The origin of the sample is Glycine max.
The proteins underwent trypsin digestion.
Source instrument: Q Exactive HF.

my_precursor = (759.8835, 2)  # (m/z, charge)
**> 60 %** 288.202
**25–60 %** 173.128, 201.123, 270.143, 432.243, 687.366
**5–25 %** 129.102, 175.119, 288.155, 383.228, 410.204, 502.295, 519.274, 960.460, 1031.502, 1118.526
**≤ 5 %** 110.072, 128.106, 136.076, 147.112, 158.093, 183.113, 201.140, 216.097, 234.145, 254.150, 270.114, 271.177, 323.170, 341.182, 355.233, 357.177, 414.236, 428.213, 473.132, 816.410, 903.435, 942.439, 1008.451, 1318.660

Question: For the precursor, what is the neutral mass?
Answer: The value is 1517.752 Da, the product of (m/z − 1.00728) and 2.

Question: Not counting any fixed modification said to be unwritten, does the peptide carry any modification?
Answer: Modifications to report: none.

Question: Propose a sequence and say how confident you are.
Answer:
- SLSLSAGSEPASPTSK	99%

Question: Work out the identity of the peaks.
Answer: a2 = 173.128, y7 = 687.366, b2 = 201.123, b3-H2O = 270.143, y4 = 432.243, y10 = 960.460, b3 = 288.155, y12 = 1118.526, y11 = 1031.502, y5 = 519.274, y1-H2O = 129.102, b4-H2O = 383.228, b2-H2O = 183.113, y9 = 903.435, y1 = 147.112, y2 = 234.145, y14 = 1318.660, y4-H2O = 414.236, internal SAG = 216.097, y8 = 816.410, internal ASPT = 357.177, y10-H2O = 942.439

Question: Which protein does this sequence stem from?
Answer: Uncharacterized protein (LOC100776794, I1MDY6), residues 243 to 258; the same sequence is also encoded elsewhere (other genes: 1).

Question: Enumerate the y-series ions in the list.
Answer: y1, y2, y4, y5, y7, y8, y9, y10, y11, y12 and y14.

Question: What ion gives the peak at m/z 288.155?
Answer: The annotation at m/z 288.155 is b3, which stands for the first 3 residues (SLS), charge 1+.